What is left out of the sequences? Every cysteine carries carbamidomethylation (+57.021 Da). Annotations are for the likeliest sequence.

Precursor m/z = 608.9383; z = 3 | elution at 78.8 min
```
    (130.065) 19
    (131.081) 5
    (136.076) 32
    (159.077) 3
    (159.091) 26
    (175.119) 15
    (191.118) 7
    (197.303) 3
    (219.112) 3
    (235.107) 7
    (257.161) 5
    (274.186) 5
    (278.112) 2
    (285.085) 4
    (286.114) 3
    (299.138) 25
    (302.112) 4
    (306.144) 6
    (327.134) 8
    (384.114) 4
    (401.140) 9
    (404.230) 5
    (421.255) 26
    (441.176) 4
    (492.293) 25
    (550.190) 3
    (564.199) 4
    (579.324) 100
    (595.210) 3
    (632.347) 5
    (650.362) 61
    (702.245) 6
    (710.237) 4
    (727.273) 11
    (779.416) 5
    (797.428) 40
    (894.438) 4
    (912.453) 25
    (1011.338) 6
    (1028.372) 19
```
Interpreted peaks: 175.119 y1; 274.186 y2; 421.255 y3; 492.293 y4; 579.324 y5; 650.362 y6; 797.428 y7; 912.453 y8; 327.134 b2; 441.176 b3; 727.273 b6; 1028.372 b8; 257.161 y2-NH3; 404.230 y3-NH3; 632.347 y6-H2O; 779.416 y7-H2O; 894.438 y8-H2O; 595.210 b5-NH3; 710.237 b6-NH3; 1011.338 b8-NH3; 299.138 a2; 131.081 int AS-CO; 159.077 int AS; 191.118 int FA-CO; 219.112 int FA; 278.112 int YN; 286.114 int NGN; 302.112 int DW; 306.144 int FAS; 401.140 int NGND; 136.076 Y immonium; 159.091 W immonium
Putative peptide: YYNGNDWDFASAFVR, 99%
PTMs: none | Chemical formula: C85H109N21O25 | Monoisotopic mass: 1823.7903 Da | Backbone bonds with an ion: 11 of 14 | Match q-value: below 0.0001

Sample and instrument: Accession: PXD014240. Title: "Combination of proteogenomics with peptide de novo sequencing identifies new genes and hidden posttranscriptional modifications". The material is from Sordaria macrospora. The sample: strain: R19027 (wild type); genotype: wild type; genome: PRJNA391581; material: mycelium; time: 7 days; medium: BMM liquid medium; method: trypsin digestion, pH 8. The peptides come from proteins digested with trypsin.